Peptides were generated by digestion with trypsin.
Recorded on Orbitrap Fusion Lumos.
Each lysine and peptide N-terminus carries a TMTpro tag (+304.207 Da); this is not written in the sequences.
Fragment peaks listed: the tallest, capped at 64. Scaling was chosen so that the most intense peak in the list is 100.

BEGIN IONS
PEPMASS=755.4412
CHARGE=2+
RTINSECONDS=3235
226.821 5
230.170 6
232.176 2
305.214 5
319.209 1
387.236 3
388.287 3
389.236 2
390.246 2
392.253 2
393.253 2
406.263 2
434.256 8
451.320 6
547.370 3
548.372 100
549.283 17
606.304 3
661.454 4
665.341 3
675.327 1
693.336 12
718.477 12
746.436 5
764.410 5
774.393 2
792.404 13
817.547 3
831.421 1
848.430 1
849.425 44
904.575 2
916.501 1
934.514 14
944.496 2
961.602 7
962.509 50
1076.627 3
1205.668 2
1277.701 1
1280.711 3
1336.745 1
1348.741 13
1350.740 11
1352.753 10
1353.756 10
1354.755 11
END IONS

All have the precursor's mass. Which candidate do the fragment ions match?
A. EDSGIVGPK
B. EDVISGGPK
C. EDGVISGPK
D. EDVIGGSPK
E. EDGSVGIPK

Chosen: E (EDGSVGIPK).

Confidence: 0.99
Fragment assignments: y(1) (451.32); y(2) (548.37); y(3) (661.45); y(4) (718.48); y(5) (817.55); y(6) (904.58); y(7) (961.60); y(8) (1076.63); b(1) (434.26); b(2) (549.28); b(3) (606.30); b(4) (693.34); b(5) (792.40); b(6) (849.43); b(7) (962.51); b(4)-H2O (675.33); b(5)-H2O (774.39); b(6)-H2O (831.42); b(7)-H2O (944.50); a(1) (406.26); a(4) (665.34); a(5) (764.41); a(7) (934.51); prec-H2O++ (746.44); intact tag (305.21)